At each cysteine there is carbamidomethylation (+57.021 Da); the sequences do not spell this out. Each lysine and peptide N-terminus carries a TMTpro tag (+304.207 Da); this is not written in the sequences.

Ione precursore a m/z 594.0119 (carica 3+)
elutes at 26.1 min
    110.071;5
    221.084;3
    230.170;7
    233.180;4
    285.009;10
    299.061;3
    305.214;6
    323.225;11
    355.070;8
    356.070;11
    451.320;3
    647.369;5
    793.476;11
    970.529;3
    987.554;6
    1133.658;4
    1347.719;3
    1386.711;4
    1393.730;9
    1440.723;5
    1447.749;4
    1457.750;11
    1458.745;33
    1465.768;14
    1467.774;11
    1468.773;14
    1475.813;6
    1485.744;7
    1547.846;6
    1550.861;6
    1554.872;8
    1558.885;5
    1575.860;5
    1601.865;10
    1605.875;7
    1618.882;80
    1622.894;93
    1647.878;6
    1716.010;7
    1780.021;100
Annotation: 451.32 (y1 +K) | 793.48 (y5) | 1133.66 (y8 +PSR) | 647.37 (b4) | 987.55 (b7 +PSR) | 970.53 (b7-NH3) | 1780.02 (p) | 305.21 (intact tag)
Interpretation: PGSTPSRPSSAK
Match probability: 0.65
Neutral mass: 1779.014 Da

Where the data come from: The sample material stems from Rattus norvegicus. Experimental condition: material: hippocampus; time: aged (70 weeks old at start); tmt mix: ethanol gavage and water gavage rats; fraction: 8. Digestion enzyme: trypsin. Measured on Q Exactive HF.